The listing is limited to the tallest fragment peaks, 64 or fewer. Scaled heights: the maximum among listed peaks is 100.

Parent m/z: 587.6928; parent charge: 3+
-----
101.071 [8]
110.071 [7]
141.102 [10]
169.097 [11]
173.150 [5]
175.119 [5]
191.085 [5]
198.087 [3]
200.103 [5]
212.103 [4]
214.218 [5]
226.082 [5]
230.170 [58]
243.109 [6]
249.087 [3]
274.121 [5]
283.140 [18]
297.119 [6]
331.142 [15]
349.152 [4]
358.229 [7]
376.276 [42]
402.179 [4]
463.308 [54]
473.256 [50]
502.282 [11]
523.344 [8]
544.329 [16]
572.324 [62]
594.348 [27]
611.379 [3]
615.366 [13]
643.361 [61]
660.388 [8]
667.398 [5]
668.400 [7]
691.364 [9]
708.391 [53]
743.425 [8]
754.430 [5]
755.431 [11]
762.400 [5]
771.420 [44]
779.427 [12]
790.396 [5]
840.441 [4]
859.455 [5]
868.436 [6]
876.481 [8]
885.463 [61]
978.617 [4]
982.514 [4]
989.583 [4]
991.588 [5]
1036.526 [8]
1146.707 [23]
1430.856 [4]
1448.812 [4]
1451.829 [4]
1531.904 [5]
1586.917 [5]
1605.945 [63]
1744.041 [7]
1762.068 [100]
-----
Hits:
- [+229.1629]-TGNLPANMK[+229.1629]K[+229.1629] [90%]
Modified residues: a TMT 6/10/11-plex tag on the N-terminus, a TMT 6/10/11-plex tag on K9 and a TMT 6/10/11-plex tag on K10
Formula: C69[13C]12H140N17[15N]3O20S
Calculated mass: 1760.0587 Da
Mass error: -1.2 ppm
Bond coverage: 5 of 9
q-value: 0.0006
Observed mass: 1760.057 Da
Order not shown by the fragments: G2-N3, P5-A6, N7-K9
Annotated peaks:
-----
101.071 [8] = none
110.071 [7] = none
141.102 [10] = none
169.097 [11] = none
173.150 [5] = none
175.119 [5] = none
191.085 [5] = none
198.087 [3] = none
200.103 [5] = none
212.103 [4] = none
214.218 [5] = none
226.082 [5] = none
230.170 [58] = whole tag
243.109 [6] = none
249.087 [3] = none
274.121 [5] = none
283.140 [18] = none
297.119 [6] = none
331.142 [15] = none
349.152 [4] = none
358.229 [7] = none
376.276 [42] = y_1+
402.179 [4] = none
463.308 [54] = none
473.256 [50] = none
502.282 [11] = b_3+
523.344 [8] = none
544.329 [16] = none
572.324 [62] = none
594.348 [27] = none
611.379 [3] = none
615.366 [13] = b_4+
643.361 [61] = none
660.388 [8] = none
667.398 [5] = none
668.400 [7] = none
691.364 [9] = none
708.391 [53] = none
743.425 [8] = none
754.430 [5] = none
755.431 [11] = none
762.400 [5] = none
771.420 [44] = none
779.427 [12] = none
790.396 [5] = none
840.441 [4] = none
859.455 [5] = none
868.436 [6] = none
876.481 [8] = none
885.463 [61] = none
978.617 [4] = y_4+
982.514 [4] = none
989.583 [4] = none
991.588 [5] = none
1036.526 [8] = none
1146.707 [23] = y_6+
1430.856 [4] = y_9+
1448.812 [4] = none
1451.829 [4] = none
1531.904 [5] = none
1586.917 [5] = none
1605.945 [63] = none
1744.041 [7] = none
1762.068 [100] = none
-----

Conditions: The sample was obtained from Homo sapiens. Recorded for this sample: material: esophageal biopsy; multiplexed: Barrett's esophagus, paired adjacent normal and non-Barrett's control biopsies. The proteins were cleaved with trypsin. The peptides were measured on Q Exactive HF-X. These are deconvoluted peaks, so an ion of higher charge, the precursor included, can appear at its 1+ m/z.